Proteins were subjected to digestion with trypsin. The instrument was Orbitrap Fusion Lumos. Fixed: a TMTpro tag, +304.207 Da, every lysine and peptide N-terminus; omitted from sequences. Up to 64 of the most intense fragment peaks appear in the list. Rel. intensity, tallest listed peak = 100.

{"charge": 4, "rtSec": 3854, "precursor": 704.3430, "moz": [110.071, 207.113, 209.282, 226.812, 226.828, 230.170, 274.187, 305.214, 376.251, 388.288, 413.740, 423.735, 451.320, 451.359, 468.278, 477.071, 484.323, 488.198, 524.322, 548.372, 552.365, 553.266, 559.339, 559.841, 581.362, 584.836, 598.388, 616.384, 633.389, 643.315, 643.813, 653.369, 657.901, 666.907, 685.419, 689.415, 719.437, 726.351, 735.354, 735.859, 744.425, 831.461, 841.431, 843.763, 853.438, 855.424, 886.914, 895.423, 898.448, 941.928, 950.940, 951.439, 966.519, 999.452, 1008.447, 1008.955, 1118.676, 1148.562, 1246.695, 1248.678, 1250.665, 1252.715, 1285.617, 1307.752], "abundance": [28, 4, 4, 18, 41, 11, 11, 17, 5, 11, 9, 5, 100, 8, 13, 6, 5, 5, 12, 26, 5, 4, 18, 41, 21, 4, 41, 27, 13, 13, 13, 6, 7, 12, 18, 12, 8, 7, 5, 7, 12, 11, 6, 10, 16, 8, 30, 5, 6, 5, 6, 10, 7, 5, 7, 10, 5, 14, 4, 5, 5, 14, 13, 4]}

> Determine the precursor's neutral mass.
First m/z − 1.00728, then × 4: 2813.343 Da.

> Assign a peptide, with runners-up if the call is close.
YLYSMGEHPSTSDQDNSFK
Reliability: 99%
Runners-up: nothing close

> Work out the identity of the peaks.
immonium H = 110.071, cleaved tag = 305.214, y1+ = 451.320, b1+ = 468.278, internal-PSTSD = 488.198, b2+ = 581.362, y2+ = 598.388, b8++ = 643.315, b8++ isotope = 643.813, y3+ = 685.419, b10-H2O++ = 726.351, b10++ = 735.354, b10++ isotope = 735.859, b3+ = 744.425, b4+ = 831.461, b13++ = 886.914, b14-H2O++ = 941.928, b14++ = 950.940, b14++ isotope = 951.439, b15-H2O++ = 999.452, b15++ = 1008.447, b15++ isotope = 1008.955, b7+ = 1148.562, b8+ = 1285.617

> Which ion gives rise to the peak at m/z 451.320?
Identity of m/z 451.320: y1+ - the last residue (K), charge 1+.

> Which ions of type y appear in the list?
y1, y2 and y3.

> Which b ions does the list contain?
b1, b2, b3, b4, b7, b8, b10, b13, b14 and b15.